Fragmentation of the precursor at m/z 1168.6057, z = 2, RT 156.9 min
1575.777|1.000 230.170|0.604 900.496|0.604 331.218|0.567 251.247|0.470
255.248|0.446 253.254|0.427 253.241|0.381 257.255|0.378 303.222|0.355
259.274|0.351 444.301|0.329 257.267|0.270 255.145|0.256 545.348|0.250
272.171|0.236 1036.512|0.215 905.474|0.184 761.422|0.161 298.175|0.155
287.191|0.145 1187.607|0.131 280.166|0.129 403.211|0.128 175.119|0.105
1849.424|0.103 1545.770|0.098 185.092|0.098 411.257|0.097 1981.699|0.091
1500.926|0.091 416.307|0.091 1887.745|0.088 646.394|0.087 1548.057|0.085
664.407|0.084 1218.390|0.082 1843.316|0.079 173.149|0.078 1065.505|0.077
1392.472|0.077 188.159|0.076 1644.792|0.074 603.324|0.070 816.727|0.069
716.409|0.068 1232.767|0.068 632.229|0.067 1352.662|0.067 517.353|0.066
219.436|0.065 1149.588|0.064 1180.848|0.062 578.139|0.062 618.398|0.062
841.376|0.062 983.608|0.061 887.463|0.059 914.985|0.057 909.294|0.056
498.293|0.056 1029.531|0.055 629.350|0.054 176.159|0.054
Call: (+229.16)-TLTTN(+0.98)GSMISAEPSLISMPR
Estimated confidence: 0.99
Modified residues: a TMT 6/10/11-plex tag on the N-terminus and deamidation on N5
Elemental formula: C96[13C]4H171N24[15N]O34S2
Calculated monoisotopic mass: 2335.1966 Da
Precursor mass error: +0.1 ppm
Explained intensity: 56%
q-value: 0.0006
Protein match: Uncharacterized protein (MGAL_10B016697, A0A8B6FPE6)
Species: Mytilus galloprovincialis
Measured neutral mass: 2335.197 Da
Residues the ladder does not order: G6-S7, S10-A11, P13-S14, I16-S17
Fragment ions:
1575.777|1.000[y15] 230.170|0.604[intact tag] 900.496|0.604[y8] 331.218|0.567[b1] 251.247|0.470[unassigned]
255.248|0.446[unassigned] 253.254|0.427[unassigned] 253.241|0.381[unassigned] 257.255|0.378[unassigned] 303.222|0.355[a1]
259.274|0.351[unassigned] 444.301|0.329[b2] 257.267|0.270[unassigned] 255.145|0.256[y2-NH3] 545.348|0.250[b3]
272.171|0.236[y2] 1036.512|0.215[b8] 905.474|0.184[b7] 761.422|0.161[b5] 298.175|0.155[internal PSL]
287.191|0.145[unassigned] 1187.607|0.131[y11] 280.166|0.129[internal PSL-H2O] 403.211|0.128[y3] 175.119|0.105[y1]
1849.424|0.103[unassigned] 1545.770|0.098[unassigned] 185.092|0.098[internal PS] 411.257|0.097[internal PSLI] 1981.699|0.091[unassigned]
1500.926|0.091[unassigned] 416.307|0.091[a2] 1887.745|0.088[unassigned] 646.394|0.087[b4] 1548.057|0.085[unassigned]
664.407|0.084[unassigned] 1218.390|0.082[unassigned] 1843.316|0.079[unassigned] 173.149|0.078[unassigned] 1065.505|0.077[unassigned]
1392.472|0.077[unassigned] 188.159|0.076[unassigned] 1644.792|0.074[unassigned] 603.324|0.070[y5] 816.727|0.069[unassigned]
716.409|0.068[y6] 1232.767|0.068[unassigned] 632.229|0.067[unassigned] 1352.662|0.067[unassigned] 517.353|0.066[a3]
219.436|0.065[unassigned] 1149.588|0.064[b9] 1180.848|0.062[unassigned] 578.139|0.062[unassigned] 618.398|0.062[a4]
841.376|0.062[unassigned] 983.608|0.061[unassigned] 887.463|0.059[b7-H2O] 914.985|0.057[unassigned] 909.294|0.056[unassigned]
498.293|0.056[internal PSLIS] 1029.531|0.055[y9] 629.350|0.054[unassigned] 176.159|0.054[unassigned]

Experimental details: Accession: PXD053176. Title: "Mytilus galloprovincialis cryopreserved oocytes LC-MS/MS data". Organism(s): Mytilus galloprovincialis. Recorded for this sample: material: oocytes; multiplexed conditions: seawater control, DMSO 1.5 M, ethylene glycol 1.5 M, each cryoprotectant with flash freezing or monitored slow freezing; fraction: 5. Proteins were digested with trypsin. Analysis was carried out on LTQ Orbitrap Elite.